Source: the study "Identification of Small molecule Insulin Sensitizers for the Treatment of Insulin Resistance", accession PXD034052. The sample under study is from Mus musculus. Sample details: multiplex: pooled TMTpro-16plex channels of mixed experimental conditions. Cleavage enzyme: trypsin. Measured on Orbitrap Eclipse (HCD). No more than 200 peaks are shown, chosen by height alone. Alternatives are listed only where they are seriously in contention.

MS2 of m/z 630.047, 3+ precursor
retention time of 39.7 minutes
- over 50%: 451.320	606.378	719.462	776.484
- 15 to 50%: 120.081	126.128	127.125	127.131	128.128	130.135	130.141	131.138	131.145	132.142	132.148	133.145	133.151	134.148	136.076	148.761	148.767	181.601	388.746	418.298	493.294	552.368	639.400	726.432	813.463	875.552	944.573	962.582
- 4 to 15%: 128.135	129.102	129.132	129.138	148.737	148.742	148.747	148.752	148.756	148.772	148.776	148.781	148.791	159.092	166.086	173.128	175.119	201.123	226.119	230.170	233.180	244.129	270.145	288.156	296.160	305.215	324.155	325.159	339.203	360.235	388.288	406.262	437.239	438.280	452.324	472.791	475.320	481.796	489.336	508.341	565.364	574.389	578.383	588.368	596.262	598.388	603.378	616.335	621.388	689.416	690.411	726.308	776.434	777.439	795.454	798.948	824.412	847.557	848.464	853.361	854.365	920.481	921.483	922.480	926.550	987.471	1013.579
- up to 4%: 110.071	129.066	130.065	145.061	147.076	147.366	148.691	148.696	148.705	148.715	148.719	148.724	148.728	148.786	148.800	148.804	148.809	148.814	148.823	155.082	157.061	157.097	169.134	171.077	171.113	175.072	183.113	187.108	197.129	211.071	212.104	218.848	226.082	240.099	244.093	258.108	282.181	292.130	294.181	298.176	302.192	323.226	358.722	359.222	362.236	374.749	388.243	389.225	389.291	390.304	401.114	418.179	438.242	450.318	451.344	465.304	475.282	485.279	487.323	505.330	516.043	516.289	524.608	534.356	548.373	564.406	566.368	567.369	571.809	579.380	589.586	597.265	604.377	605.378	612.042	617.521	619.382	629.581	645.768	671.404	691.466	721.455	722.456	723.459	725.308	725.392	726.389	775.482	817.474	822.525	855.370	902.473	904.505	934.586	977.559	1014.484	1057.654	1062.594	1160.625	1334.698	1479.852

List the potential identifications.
{"[+304.2071]-TSIIGVSLSSSTK[+304.2071]": "99%"}

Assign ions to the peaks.
b5 (776.484), b3 (606.378), b4 (719.462), y1 (451.320), b7-H2O (944.573), y2 (552.368), y5 (813.463), y4 (726.432), y3 (639.400), b6 (875.552), reporter ion (130.141), reporter ion (127.131), b2 (493.294), reporter ion (133.145), reporter ion (131.138), reporter ion (131.145), reporter ion (132.142), b7 (962.582), reporter ion (134.148), reporter ion (133.151), reporter ion (128.128), reporter ion (132.148), reporter ion (130.135), reporter ion (127.125), reporter ion (126.128), int(GVS-H2O) (226.119), a3 (578.383), int(SI) (201.123), whole tag (305.215), reporter ion (128.135), int(SI-CO) (173.128), reporter ion (129.132), a6 (847.557), b3-H2O (588.368), reporter ion (129.138), y6 (926.550), y1 isotope (452.324), y11-H2O 2+ (689.416), b1 (406.262), y7 (1013.579), int(SLS-H2O) (270.145), int(SLS) (288.156), y5-H2O (795.454), int(GVS) (244.129), y3-H2O (621.388), int(GV-CO) (129.102), b2-H2O (475.282), int(GV) (157.097), int(SS-H2O) (157.061), b8-H2O (1057.654), a4 (691.466), a7 (934.586), y2-H2O (534.356), int(SS) (175.072), int(IG) (171.113), int(SS-CO) (147.076), a2 (465.304), int(VS) (187.108), int(SI-H2O) (183.113)

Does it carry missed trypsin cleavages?
Missed sites: 0.

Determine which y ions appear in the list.
y1, y2, y3, y4, y5, y6 and y7.